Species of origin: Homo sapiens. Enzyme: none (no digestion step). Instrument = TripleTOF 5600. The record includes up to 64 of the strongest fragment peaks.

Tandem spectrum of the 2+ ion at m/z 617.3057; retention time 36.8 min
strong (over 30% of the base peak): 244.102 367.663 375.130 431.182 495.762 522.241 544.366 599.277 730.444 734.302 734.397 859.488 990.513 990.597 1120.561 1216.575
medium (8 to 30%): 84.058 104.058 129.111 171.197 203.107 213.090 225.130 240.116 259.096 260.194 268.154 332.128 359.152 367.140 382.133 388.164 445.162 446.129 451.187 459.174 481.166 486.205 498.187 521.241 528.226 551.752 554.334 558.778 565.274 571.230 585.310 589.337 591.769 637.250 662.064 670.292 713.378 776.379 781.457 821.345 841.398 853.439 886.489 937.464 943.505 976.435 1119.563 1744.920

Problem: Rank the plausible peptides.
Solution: NEMEWQRKL (prob. 99%)

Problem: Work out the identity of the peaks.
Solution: 260.194 (y2); 375.130 (b3); 495.762 (y7²⁺); 544.366 (y4); 551.752 (b8²⁺); 730.444 (y5); 859.488 (y6); 990.513 (y7); 1119.563 (y8)

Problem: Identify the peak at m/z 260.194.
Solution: The ion observed at m/z 260.194 is y2. It represents the last 2 residues (KL), charge 1+.

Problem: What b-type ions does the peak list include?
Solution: b3 and b8.